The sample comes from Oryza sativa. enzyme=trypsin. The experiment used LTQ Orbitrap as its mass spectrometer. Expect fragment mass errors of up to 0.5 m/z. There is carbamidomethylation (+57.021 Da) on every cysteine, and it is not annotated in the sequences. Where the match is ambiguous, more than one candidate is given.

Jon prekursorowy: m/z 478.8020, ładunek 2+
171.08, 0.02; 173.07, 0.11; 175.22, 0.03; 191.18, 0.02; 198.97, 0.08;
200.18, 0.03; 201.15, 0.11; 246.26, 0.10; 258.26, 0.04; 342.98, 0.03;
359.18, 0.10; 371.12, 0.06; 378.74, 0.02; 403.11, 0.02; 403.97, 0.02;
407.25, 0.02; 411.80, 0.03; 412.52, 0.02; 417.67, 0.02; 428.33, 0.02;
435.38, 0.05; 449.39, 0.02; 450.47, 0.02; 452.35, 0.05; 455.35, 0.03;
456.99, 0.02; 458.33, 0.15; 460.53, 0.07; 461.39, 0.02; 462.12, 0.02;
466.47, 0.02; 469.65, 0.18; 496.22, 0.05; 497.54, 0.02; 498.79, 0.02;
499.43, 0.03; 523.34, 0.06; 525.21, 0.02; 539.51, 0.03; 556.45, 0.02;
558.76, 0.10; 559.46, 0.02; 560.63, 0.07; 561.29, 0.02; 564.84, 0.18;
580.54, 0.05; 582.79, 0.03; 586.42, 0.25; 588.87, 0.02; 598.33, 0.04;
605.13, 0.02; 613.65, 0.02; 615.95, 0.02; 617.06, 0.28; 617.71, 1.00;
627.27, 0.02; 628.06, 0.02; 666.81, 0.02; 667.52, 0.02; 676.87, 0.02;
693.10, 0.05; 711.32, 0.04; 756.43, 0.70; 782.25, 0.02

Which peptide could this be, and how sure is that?
SLGLQVIAR
How sure: almost certain

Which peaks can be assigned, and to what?
173.07 a2, 175.22 y1, 201.15 b2, 246.26 y2, 258.26 b3, 359.18 y3, 371.12 b4, 458.33 y4, 469.65 prec-H2O 2+, 499.43 b5, 586.42 y5, 598.33 b6, 711.32 b7, 756.43 y7

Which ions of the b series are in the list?
b2, b3, b4, b5, b6 and b7.

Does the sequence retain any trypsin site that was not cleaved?
Missed sites: 0.

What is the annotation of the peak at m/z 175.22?
m/z 175.22 is identified as y1, representing the last residue (R), charge 1+.